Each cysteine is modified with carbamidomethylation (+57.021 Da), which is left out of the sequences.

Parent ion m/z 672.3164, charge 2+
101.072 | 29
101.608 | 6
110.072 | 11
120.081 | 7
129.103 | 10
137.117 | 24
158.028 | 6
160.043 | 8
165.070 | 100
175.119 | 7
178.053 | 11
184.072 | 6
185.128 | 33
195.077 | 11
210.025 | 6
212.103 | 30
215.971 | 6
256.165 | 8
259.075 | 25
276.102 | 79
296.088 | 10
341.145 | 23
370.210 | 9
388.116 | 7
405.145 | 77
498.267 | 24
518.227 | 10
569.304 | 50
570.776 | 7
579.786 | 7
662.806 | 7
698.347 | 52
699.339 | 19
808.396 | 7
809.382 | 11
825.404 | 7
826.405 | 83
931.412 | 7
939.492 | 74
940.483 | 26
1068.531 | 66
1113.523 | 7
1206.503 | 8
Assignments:
m/z 185.128: y1 +R(+10)
m/z 256.165: y2 +A
m/z 370.210: y3 +N
m/z 498.267: y4 +Q
m/z 569.304: y5 +A
m/z 698.347: y6 +E
m/z 826.405: y7 +Q
m/z 939.492: y8 +L
m/z 1068.531: y9 +E
m/z 276.102: b2 +M(ox)Q
m/z 405.145: b3 +E
m/z 518.227: b4 +L
m/z 808.396: y7-H2O
m/z 809.382: y7-NH3
m/z 212.103: b2-CH4SO
m/z 259.075: b2-NH3
m/z 341.145: b3-CH4SO
m/z 388.116: b3-NH3
m/z 101.072: Imm-Q
Leading candidate: M(ox)QELQEAQNAR(+10) (99%)
Mods: oxidation on M1 and a heavy SILAC label on R11
Formula: C46[13C]6H88N14[15N]4O21S
Calculated monoisotopic mass: 1342.6175 Da
Bond coverage: 9 of 10
Observed mass: 1342.618 Da
Order taken from the database: M1-Q2

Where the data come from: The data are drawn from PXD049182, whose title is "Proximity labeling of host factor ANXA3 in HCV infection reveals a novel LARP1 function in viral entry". The sample: organism: Homo sapiens; hepatitis C virus; strain: Huh7.5; material: cell lysate streptavidin pull-down; extract: biotinylated proteins, streptavidin enrichment, in-gel trypsin digest. Digestion was done with trypsin. Run on Q Exactive, fragmented with HCD.